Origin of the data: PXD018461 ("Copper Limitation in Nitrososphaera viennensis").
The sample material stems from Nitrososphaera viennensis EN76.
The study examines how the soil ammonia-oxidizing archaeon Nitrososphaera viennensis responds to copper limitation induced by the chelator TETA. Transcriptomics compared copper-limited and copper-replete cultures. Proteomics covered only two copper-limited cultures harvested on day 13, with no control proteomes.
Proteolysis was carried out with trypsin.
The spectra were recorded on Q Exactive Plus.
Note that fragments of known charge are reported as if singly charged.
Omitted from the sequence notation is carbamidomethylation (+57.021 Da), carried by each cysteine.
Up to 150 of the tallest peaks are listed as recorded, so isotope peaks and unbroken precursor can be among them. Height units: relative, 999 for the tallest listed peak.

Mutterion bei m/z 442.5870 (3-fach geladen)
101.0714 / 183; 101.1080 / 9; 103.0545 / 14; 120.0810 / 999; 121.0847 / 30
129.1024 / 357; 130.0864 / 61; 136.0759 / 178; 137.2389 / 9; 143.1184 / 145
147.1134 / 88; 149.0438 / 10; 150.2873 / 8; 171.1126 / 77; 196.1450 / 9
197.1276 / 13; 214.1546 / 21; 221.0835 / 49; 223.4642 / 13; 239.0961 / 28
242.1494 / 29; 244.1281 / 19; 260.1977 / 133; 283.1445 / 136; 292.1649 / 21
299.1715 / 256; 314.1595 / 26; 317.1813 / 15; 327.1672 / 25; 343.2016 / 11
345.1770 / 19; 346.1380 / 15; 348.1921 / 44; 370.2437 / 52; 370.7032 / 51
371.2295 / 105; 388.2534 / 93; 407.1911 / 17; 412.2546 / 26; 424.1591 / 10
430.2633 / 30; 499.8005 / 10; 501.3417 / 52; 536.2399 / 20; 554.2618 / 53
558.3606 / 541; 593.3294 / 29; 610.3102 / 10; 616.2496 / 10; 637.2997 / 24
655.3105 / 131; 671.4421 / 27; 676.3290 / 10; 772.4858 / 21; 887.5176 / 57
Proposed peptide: FYKDTLGLQLK (confidence 0.99)
Modified residues: none
Chemical formula: C63H100N14O17
Matched intensity: 91%
Source protein: Putative glyoxalase/bleomycin resistance protein/dioxygenase (NVIE_003830, A0A060HGV2)
Organism: Nitrososphaera viennensis
Order taken from the database: F1-K3
Peaks accounted for: 147.1134 y1; 260.1977 y2; 388.2534 y3; 501.3417 y4; 558.3606 y5; 671.4421 y6; 772.4858 y7; 887.5176 y8; 554.2618 b4; 655.3105 b5; 129.1024 y1-H2O; 130.0864 y1-NH3; 370.2437 y3-H2O; 371.2295 y3-NH3; 499.8005 y9-NH3++; 536.2399 b4-H2O; 637.2997 b5-H2O; 283.1445 a2; 143.1184 internal LG-CO; 171.1126 internal LG; 214.1546 internal LQ-CO; 242.1494 internal LQ; 244.1281 internal KD; 292.1649 internal YK; 299.1715 internal GLQ; 327.1672 internal KDT-H2O; 345.1770 internal KDT; 407.1911 internal YKD; 412.2546 internal LGLQ; 101.0714 imm. Q; 101.1080 imm. K; 120.0810 imm. F; 136.0759 imm. Y; 121.0847 imm. F 13C